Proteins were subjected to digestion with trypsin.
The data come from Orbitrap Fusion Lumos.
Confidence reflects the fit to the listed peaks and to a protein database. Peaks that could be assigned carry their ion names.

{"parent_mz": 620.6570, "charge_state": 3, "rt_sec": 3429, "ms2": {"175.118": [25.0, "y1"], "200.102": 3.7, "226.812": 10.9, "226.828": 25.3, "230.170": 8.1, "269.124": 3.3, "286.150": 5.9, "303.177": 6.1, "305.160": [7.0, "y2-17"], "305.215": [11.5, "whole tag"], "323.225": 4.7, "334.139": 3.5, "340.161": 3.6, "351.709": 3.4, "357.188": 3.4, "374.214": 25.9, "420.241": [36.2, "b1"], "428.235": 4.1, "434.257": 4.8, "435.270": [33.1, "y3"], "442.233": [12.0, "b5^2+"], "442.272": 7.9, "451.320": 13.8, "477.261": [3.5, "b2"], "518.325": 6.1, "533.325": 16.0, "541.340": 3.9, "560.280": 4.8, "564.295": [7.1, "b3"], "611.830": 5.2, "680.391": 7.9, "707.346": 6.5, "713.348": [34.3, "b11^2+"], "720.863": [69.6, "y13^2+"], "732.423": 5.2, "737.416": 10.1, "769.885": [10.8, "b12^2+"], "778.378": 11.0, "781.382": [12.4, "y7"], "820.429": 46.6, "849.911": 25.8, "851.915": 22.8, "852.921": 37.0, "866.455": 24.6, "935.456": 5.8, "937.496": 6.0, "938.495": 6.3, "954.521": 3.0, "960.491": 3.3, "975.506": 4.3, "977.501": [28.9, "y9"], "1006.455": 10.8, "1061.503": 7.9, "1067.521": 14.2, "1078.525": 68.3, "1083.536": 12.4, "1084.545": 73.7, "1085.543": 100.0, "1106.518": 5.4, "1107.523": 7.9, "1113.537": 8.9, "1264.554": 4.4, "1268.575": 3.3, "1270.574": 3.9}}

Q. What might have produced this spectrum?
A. [TMTpro]-N[Deamidated]GSYRPVGSSDLFR - near certain, 99%